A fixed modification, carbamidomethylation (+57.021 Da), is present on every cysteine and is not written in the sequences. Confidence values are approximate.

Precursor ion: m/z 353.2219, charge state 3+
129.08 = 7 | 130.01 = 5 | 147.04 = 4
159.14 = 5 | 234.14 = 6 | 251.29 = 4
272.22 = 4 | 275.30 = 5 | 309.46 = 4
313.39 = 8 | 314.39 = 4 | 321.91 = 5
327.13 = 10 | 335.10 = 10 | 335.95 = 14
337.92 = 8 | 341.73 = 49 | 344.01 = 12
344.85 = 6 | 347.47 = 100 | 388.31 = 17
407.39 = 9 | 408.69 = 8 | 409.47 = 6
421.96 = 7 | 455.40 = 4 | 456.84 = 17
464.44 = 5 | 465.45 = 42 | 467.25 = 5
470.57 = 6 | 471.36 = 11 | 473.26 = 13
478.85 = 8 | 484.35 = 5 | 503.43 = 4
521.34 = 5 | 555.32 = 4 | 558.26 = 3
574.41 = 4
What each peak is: y1 +K at 147.04 | y2 +K at 275.30 | y3 +L at 388.31 | y4 +W at 574.41 | y6++ +NQ at 408.69 | y7++ +L at 465.45 | b4 at 484.35 | b5++ +W at 335.95 | b5-NH3++ or b5-H2O++ at 327.13 | prec-H2O+++ at 347.47 | imm W at 159.14
Best match: KLNQWLKK
Confidence: confident, 99%
Formula: C50H84N14O11 | Theoretical neutral mass: 1056.6444 Da | Precursor error: -0.5 ppm | Matched intensity: 48% | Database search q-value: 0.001 | Protein match: 2-succinyl-5-enolpyruvyl-6-hydroxy-3-cyclohexene-1-carboxylate synthase (menD, A6QFQ3) | Residues the ladder does not order: N3-Q4

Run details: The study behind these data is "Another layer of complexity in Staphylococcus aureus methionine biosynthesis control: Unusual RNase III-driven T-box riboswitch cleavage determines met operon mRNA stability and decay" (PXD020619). The sample was obtained from Staphylococcus aureus subsp. aureus str. Newman. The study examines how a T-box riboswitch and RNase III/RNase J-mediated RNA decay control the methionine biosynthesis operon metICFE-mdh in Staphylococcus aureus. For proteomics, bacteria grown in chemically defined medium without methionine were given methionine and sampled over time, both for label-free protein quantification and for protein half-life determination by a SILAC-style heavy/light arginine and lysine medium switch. The sample: strain: Newman; material: cells; medium: chemically defined medium without methionine; treatment: methionine addition after methionine deprivation; dose: 10 mM methionine; time: 240 min after methionine addition; method: Orbitrap Elite, label-free. Protease used: trypsin. Precursor fragmentation: CID. Fragments were measured at unit resolution, so match them within 0.5 m/z.